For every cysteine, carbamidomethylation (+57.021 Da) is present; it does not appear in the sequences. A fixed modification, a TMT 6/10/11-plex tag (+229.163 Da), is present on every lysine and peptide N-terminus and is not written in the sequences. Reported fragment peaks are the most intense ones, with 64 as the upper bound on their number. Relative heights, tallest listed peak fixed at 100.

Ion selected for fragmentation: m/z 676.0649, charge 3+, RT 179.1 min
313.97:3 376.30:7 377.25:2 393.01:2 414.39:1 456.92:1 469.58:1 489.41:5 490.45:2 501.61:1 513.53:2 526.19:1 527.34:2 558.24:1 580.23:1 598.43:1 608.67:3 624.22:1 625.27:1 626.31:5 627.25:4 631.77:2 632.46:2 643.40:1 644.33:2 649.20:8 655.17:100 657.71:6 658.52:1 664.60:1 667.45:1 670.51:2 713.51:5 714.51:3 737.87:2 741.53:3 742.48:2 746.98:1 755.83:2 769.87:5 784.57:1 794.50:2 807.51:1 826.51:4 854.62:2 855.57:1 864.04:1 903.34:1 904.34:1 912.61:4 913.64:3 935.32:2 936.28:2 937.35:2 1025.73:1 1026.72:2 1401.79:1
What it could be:
- ALLADAQLM[Oxidation]LDHLK (very high)
PTMs: oxidation on M9
Formula: C85[13C]8H158N20[15N]2O25S
Mass error: +1.5 ppm
Explained intensity: 22%
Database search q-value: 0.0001
Protein match: Unconventional myosin-XVIIIa (MYO18A, Q92614)
Residues: 1663-1676
Protein's organism: Homo sapiens
Neutral mass: 2025.173 Da
Order taken from the database: A1-D5, A6-Q7, M9-L10
Assigned peaks:
mz,ion
649.20,y9-NH3(2+)
376.30,y1
657.71,y9(2+)
713.51,b5
489.41,y2
912.61,b7
313.97,y3(2+)
714.51,b5 13C
741.53,y4
513.53,b8(2+)
490.45,y2 13C
377.25,y1 13C

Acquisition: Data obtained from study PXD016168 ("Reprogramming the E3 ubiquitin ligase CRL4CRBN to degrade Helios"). The sample was sourced from Homo sapiens. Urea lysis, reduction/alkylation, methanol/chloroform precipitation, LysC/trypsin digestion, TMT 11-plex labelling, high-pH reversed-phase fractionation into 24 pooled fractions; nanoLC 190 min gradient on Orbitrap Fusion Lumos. Proteins were proteolysed with trypsin. Which instrument and fragmentation? Orbitrap Fusion Lumos and CID. Fragments were measured at unit resolution, so match them within 0.5 m/z.